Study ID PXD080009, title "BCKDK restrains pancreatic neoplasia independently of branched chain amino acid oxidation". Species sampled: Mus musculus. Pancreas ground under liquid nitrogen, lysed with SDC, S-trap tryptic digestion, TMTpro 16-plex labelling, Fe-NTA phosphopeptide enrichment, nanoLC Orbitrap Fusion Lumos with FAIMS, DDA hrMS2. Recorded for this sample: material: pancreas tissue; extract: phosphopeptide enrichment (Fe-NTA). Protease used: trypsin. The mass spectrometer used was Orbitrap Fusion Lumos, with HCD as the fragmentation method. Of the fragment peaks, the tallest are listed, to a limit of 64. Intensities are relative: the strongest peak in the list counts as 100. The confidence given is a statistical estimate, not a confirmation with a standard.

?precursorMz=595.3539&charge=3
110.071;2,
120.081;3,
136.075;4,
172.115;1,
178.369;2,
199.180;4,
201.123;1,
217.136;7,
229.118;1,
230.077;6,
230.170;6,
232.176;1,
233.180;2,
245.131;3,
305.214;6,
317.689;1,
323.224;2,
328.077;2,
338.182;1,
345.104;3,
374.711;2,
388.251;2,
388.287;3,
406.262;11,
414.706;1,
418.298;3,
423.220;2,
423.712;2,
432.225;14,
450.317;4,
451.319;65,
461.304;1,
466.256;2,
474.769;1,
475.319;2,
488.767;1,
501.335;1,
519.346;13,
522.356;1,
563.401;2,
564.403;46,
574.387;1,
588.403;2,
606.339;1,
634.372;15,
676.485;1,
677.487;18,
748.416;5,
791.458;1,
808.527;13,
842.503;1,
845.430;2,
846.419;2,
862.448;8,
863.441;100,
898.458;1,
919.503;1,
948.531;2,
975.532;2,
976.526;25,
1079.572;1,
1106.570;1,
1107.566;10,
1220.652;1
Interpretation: [TMTpro]-TLDNDIMLIK[TMTpro]
Confidence: 0.99
PTMs: a TMTpro tag on the N-terminus and a TMTpro tag on K10
Formula: C67[13C]14H140N14[15N]4O23S
Calculated mass: 1783.0411 Da
Mass error: -0.7 ppm
Share of listed intensity explained: 79%
Measured neutral mass: 1783.040 Da
Order taken from the database: none
Fragment matches: internal-LD-CO at 201.123, internal-IM-CO at 217.136, internal-LD at 229.118, internal-DN at 230.077, internal-IM at 245.131, cleaved tag at 305.214, internal-DND at 345.104, b(1) at 406.262, y(1) at 451.319, b(2)-H2O at 501.335, b(2) at 519.346, y(2) at 564.403, b(3) at 634.372, y(3) at 677.487, b(4) at 748.416, y(4) at 808.527, b(5)-H2O at 845.430, b(5)-NH3 at 846.419, b(5) at 863.441, a(6) at 948.531, b(6) at 976.526, a(7) at 1079.572, b(7) at 1107.566, b(8) at 1220.652